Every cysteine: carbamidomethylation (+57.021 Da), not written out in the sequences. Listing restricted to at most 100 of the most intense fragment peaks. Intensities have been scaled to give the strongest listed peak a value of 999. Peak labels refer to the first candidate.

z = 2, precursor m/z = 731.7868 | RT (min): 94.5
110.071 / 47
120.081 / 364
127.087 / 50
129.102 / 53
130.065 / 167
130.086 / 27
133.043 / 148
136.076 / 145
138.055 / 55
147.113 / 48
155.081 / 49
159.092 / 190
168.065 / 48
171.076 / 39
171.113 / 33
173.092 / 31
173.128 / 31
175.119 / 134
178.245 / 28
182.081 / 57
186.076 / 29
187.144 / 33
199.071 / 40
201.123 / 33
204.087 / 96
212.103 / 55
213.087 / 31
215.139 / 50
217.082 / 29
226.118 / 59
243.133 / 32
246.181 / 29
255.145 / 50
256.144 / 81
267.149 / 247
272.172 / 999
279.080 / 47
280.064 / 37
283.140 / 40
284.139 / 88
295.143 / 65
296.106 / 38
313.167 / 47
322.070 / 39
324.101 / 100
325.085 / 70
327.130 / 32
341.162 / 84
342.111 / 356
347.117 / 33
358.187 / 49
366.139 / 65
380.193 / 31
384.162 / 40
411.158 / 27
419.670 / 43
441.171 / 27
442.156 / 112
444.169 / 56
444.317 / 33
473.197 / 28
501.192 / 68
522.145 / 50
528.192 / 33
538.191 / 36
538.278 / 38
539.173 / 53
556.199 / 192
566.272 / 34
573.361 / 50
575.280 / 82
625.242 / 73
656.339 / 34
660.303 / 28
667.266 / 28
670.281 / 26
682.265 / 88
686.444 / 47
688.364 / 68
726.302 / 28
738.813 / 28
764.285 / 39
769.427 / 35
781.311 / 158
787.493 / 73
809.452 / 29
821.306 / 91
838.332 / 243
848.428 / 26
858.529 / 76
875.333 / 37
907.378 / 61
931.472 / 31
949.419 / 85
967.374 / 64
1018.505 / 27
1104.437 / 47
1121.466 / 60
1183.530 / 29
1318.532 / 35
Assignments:
ion	m/z
y2	342.111
b8	838.332
b5	556.199
W immonium	159.092
b7	781.311
C(cam) immonium	133.043
Y immonium	136.076
internal-PDND	442.156
y2-H2O	324.101
b8-NH3	821.306
y5	682.265
internal-GPW	341.162
y4	625.242
internal-GPWC	501.192
y7	907.378
b10	1121.466
y1	182.081
internal-PWC	444.169
b2	212.103
b5-NH3	539.173
b10-NH3	1104.437
internal-PQG	283.140
b7-NH3	764.285
b5-H2O	538.191
internal-PQGPW	566.272
y3	528.192
b3	327.130
internal-PQGP	380.193
internal-PDNDPQ	667.266
internal-PQGPWC	726.302
b4	441.171
Leading candidate: NPDNDPQGPWCY - 99%
PTMs: only the fixed ones
Monoisotopic mass: 1461.5619 Da
Source protein: Plasminogen (PLG, P00747)
Taxon: Homo sapiens
Precursor neutral mass: 1461.559 Da
Termini: one end was not made by the enzyme

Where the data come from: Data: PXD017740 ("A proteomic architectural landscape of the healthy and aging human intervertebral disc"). Derived from Homo sapiens. Peptides were produced with trypsin as the protease. Instrument used: Orbitrap Fusion Lumos. Fragmentation used: HCD.